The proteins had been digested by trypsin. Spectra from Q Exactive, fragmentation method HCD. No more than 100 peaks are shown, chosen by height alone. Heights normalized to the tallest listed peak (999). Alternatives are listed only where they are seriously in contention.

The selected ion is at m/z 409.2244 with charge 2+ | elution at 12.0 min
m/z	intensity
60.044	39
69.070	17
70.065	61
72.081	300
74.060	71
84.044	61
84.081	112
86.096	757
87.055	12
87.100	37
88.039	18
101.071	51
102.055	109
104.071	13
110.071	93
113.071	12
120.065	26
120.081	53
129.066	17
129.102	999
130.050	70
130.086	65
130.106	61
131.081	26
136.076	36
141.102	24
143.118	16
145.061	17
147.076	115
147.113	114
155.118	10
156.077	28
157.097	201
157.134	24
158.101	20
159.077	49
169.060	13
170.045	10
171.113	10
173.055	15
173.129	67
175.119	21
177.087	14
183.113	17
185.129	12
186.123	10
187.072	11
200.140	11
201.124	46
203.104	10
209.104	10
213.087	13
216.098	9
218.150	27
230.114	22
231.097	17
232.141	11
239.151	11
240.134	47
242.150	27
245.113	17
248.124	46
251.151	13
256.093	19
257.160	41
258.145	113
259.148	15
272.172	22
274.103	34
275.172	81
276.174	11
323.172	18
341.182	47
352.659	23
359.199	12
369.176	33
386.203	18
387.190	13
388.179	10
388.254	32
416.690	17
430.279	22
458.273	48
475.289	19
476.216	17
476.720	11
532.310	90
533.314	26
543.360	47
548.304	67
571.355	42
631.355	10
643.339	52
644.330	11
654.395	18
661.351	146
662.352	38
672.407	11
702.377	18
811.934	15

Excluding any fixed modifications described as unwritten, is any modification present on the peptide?
None to report.

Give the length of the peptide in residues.
Its length is 8 residues.

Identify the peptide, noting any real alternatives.
GVEGSLQK (0.99)

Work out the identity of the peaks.
147.113 = y1; 275.172 = y2; 388.254 = y3; 475.289 = y4; 532.310 = y5; 661.351 = y6; 157.097 = b2; 130.086 = y1-NH3; 257.160 = y2-H2O; 643.339 = y6-H2O; 644.330 = y6-NH3; 129.102 = a2; 258.145 = a3; 145.061 = int(GS); 159.077 = int(EG-CO); 169.060 = int(EG-H2O); 173.129 = int(SL-CO); 183.113 = int(SL-H2O); 187.072 = int(EG); 201.124 = int(SL); 242.150 = int(LQ); 256.093 = int(EGS-H2O); 274.103 = int(EGS); 386.203 = int(GSLQ); 387.190 = int(EGSL); 60.044 = imm. S; 72.081 = imm. V; 84.044 = imm. E-H2O; 84.081 = imm. K-NH3; 86.096 = imm. L/I; 101.071 = imm. Q; 102.055 = imm. E; 87.100 = imm. L/I iso1; 130.106 = a2 iso1; 158.101 = b2 iso1; 259.148 = a3 iso1; 276.174 = y2 iso1; 533.314 = y5 iso1; 662.352 = y6 iso1

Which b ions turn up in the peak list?
b2.

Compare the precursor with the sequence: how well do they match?
Error in ppm: +0.1 (calculated m/z 409.2243).